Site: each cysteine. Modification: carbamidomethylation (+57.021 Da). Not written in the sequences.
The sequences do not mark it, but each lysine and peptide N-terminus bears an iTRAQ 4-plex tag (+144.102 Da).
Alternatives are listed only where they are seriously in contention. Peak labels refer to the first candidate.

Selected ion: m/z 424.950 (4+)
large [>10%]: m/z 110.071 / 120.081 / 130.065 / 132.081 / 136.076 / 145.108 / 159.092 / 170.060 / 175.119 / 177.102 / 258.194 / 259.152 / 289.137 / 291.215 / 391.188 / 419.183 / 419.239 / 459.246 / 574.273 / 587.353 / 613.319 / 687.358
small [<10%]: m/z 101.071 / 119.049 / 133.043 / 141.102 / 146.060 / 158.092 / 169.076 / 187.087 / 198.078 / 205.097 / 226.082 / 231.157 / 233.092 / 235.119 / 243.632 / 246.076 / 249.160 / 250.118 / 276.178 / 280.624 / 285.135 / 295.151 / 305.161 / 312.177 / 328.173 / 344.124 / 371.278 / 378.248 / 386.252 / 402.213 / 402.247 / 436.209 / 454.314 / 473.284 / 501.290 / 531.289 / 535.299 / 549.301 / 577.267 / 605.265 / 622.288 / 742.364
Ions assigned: 175.119 -> y1 +R, 312.177 -> y2 +H, 459.246 -> y3 +F, 574.273 -> y4 +D, 687.358 -> y5 +L, 259.152 -> b1 +N, 419.183 -> b2 +C, 605.265 -> b3 +W, 158.092 -> y1-NH3, 295.151 -> y2-NH3, 231.157 -> a1, 391.188 -> a2, 577.267 -> a3, 285.135 -> int(FH), 101.071 -> immonium Q, 110.071 -> immonium H, 120.081 -> immonium F, 133.043 -> immonium C(cam), 136.076 -> immonium Y, 159.092 -> immonium W, 145.108 -> cleaved tag
Sequences that fit: {"NCWQNYLDFHR": "high, 99%"}
Modified residues: only the fixed ones
Elemental formula: C73[13C]3H105N22[15N]O20S
Calculated mass: 1695.7698 Da
Bonds covered: 8 of 10
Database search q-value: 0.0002
Observed mass: 1695.771 Da
Order taken from the database: Q4-Y6

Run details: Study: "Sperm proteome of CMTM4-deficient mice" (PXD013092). The biological source of the sample is Mus musculus. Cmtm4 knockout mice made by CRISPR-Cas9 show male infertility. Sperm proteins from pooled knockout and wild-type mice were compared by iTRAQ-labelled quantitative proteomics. Sample details: material: sperm; itraq mix: Cmtm4 knockout and wild type. Enzyme: trypsin. The experiment used Q Exactive as its mass spectrometer.